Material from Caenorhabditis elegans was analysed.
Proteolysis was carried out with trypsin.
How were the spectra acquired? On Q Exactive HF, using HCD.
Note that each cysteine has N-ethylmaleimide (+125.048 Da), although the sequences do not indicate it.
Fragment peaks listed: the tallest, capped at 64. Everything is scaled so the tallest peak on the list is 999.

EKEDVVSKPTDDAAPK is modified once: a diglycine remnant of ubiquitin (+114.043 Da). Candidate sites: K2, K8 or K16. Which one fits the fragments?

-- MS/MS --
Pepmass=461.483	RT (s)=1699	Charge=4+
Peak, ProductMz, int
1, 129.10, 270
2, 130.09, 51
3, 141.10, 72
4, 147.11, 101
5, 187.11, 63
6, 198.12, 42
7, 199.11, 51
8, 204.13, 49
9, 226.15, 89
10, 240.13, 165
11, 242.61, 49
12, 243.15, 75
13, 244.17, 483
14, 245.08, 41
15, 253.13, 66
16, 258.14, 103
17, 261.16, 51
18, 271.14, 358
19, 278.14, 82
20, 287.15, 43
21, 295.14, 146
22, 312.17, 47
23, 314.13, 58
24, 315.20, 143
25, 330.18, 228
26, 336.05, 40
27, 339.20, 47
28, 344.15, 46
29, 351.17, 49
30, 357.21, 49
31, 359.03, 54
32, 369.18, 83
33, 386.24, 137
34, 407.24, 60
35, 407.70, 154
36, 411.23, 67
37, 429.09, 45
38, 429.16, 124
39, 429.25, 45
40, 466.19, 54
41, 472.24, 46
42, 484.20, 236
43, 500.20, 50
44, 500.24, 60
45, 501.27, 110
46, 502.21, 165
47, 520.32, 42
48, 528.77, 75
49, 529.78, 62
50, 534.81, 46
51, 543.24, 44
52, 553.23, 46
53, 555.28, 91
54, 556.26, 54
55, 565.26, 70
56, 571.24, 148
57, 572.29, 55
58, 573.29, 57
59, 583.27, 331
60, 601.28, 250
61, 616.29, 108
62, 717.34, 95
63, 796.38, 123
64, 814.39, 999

K8 carries the modification: EKEDVVSK(+114.04)PTDDAAPK. The observation of b2 at 258.14, b4 at 502.21 and b5 at 601.28 is consistent with K8 and inconsistent with K2. K8 fits y2 at 244.17, y8^2 at 407.70 and y8 at 814.39; the alternative, K16, fails to.

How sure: very high
Identified fragments: 129.10 y1-18 | 130.09 y1-17 | 147.11 y1 | 187.11 int. VS | 199.11 int. PT | 226.15 y2-18 | 240.13 b2-18 | 242.61 b4-18^2 | 244.17 y2 | 245.08 int. ED | 258.14 b2 | 312.17 int. SK(+114.04)-18 | 314.13 int. PTD | 315.20 y3 | 330.18 int. SK(+114.04) | 344.15 int. EDV | 369.18 b3-18 | 386.24 y4 | 407.70 y8^2 | 411.23 int. VSK(+114.04)-18 | 429.16 int. PTDD | 429.25 int. VSK(+114.04) | 472.24 int. KEDV | 484.20 b4-18 | 500.20 int. PTDDA | 501.27 y5 | 502.21 b4 | 528.77 y9^2 | 555.28 b9-17^2 | 571.24 int. PTDDAA | 572.29 y10^2 | 573.29 a5 | 583.27 b5-18 | 601.28 b5 | 616.29 y6 | 717.34 y7 | 796.38 y8-18 | 814.39 y8